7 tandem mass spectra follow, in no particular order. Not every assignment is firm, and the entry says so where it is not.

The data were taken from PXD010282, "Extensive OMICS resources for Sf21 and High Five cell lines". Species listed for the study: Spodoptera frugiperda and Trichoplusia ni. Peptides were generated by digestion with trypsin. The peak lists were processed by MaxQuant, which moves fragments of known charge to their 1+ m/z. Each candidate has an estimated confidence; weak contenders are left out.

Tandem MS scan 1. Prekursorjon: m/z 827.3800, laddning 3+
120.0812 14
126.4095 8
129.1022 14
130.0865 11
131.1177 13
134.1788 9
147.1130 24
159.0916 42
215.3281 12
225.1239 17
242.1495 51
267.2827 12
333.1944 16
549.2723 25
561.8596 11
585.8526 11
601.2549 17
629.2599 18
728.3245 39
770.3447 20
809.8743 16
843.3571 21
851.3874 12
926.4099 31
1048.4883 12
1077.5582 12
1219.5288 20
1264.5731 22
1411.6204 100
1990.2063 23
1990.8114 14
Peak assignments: none
Rank 1: not identified
Neutral mass: 2479.118 Da

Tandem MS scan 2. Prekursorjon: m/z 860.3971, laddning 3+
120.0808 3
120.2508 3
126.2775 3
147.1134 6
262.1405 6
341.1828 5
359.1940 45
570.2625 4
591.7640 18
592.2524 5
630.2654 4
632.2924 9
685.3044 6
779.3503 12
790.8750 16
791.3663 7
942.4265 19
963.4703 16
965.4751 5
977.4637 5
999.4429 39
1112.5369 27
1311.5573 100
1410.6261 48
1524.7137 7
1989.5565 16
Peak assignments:
y1	147.11
y2	262.14
y13 2+	790.88
b9	999.44
immonium F	120.08
Rank 1: INSPEDTNQLEDEELFKNNSDK, possible
Neutral mass: 2578.169 Da

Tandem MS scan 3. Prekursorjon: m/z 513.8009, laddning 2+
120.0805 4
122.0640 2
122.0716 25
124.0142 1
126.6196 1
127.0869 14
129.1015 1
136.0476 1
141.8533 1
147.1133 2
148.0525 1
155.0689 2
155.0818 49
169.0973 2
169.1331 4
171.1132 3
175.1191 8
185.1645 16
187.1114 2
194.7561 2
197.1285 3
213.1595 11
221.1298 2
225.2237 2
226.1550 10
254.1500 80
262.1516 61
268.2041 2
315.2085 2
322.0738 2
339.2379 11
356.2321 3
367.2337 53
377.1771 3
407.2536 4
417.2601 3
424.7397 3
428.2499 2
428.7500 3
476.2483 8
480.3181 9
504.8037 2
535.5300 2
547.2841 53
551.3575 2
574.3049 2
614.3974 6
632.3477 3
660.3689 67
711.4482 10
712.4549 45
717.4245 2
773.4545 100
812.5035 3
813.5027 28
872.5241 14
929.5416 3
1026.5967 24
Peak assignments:
y1	175.12
y2	262.15
y6	660.37
y7	773.45
y8	872.52
b2	155.08
b3	254.15
b4	367.23
y8-NH3 2+	428.25
a2	127.09
a3	226.16
a4	339.24
precursor	1026.60
int. PV-CO	169.13
int. AV	171.11
int. VL-CO	185.16
int. PV	197.13
int. VL	213.16
Rank 1: GPVLEAVVSR, possible
Neutral mass: 1025.587 Da

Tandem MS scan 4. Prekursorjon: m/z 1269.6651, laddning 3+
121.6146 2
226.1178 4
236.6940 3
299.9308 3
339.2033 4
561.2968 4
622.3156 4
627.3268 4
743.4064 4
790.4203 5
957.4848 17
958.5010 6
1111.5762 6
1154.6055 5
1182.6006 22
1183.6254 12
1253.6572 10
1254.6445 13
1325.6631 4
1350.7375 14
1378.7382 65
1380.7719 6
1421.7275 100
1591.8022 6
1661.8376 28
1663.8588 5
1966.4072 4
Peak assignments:
y5	561.30
y9	957.48
y12	1253.66
y12 2+	627.33
y14	1421.73
b7	743.41
b11	1111.58
b12	1182.60
b14	1378.74
b17	1661.84
a14	1350.74
int. PQ	226.12
int. PQL	339.20
Rank 1: RVTEAVSPAEAAPVPDAPQLSVTVPAPAQPEVATPTDK, possible
Neutral mass: 3805.973 Da

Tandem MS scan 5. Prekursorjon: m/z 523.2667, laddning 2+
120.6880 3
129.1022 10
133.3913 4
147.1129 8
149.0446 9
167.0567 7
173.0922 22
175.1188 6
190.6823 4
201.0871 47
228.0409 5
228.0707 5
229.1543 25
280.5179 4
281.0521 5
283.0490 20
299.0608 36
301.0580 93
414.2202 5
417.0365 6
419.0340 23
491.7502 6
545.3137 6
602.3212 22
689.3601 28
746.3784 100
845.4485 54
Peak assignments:
y1	175.12
y6	602.32
y7	689.36
y8	746.38
y9	845.45
b2	201.09
y9-H2O 2+	414.22
a2	173.09
Rank 1: AEVGSGAALDR, confident
Elemental formula: C42H72N14O17 | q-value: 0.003 | Neutral mass: 1044.519 Da | Residues whose order the peaks leave open: A1-E2, G6-D10

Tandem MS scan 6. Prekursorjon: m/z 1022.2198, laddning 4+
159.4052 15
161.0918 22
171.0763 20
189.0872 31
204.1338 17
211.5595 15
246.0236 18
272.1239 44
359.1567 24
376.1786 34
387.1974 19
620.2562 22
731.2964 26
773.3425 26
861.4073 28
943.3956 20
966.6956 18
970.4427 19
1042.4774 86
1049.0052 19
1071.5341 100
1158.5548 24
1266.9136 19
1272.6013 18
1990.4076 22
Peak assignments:
y2	204.13
y4	376.18
y6	620.26
y8	861.41
y10	1071.53
y11	1158.55
y12	1272.60
b2	189.09
y7-NH3	731.30
b2-H2O	171.08
b3-H2O	272.12
b4-H2O	359.16
a2	161.09
Rank 1: STTSSTTSSQHSDSRQLAEPSHWDSLNSPLIQDEGDGK, possible
Neutral mass: 4084.850 Da

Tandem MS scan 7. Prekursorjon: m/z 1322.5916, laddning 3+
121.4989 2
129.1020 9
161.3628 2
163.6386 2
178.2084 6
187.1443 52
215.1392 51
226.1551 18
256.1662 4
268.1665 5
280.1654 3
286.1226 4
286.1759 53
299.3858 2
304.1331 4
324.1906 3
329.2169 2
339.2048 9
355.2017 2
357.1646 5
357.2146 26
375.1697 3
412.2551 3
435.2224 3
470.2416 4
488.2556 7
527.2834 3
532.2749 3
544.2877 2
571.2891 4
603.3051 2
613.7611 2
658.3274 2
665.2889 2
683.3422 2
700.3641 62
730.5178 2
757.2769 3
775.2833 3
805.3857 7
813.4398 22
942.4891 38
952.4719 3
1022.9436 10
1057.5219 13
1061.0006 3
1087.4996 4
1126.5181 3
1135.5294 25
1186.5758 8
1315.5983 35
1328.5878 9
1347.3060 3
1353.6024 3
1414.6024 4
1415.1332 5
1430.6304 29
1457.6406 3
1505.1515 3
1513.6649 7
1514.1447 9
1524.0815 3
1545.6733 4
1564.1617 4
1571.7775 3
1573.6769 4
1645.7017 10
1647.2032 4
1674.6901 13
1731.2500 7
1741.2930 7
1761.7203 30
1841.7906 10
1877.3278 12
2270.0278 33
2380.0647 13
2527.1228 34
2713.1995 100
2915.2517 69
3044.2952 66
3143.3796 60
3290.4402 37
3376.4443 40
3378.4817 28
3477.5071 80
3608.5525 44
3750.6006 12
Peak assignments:
y4	532.27
y5	603.31
y6	700.36
y7	813.44
y8	942.49
y9	1057.52
y10	1186.58
y11	1315.60
y12	1430.63
y13	1545.67
y14	1674.69
y15	1761.72
y18 2+	1022.94
y20	2270.03
y20 2+	1135.53
y23	2527.12
y24 2+	1328.59
y25	2713.20
y26 2+	1414.60
y27	2915.25
y28	3044.30
y29	3143.38
y30	3290.44
y30 2+	1645.70
b2	215.14
b3	286.18
b4	357.21
b5	488.26
y6-NH3	683.34
y20-H2O 2+	1126.52
y28-H2O 2+	1513.66
y28-NH3 2+	1514.14
y32-NH3 2+	1731.25
b3-H2O	268.17
b4-H2O	339.20
b5-H2O	470.24
b6-H2O	571.29
b7-H2O	658.33
b8-H2O	805.39
a2	187.14
a4	329.22
int. PK	226.16
int. LAA	256.17
int. AMT-H2O	286.12
int. AMT	304.13
int. AAMT	375.17
int. KPSV	412.26
int. TSFV	435.22
Rank 1: TLAAMTSFVESDGEGAEPKPSVSEDDEEDELPARDEL, confident
Elemental formula: C165H257N41O70S | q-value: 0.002 | Neutral mass: 3964.753 Da | Residues whose order the peaks leave open: T1-L2, T6-S7, G15-E17, P18-K19, P20-V22, R34-L37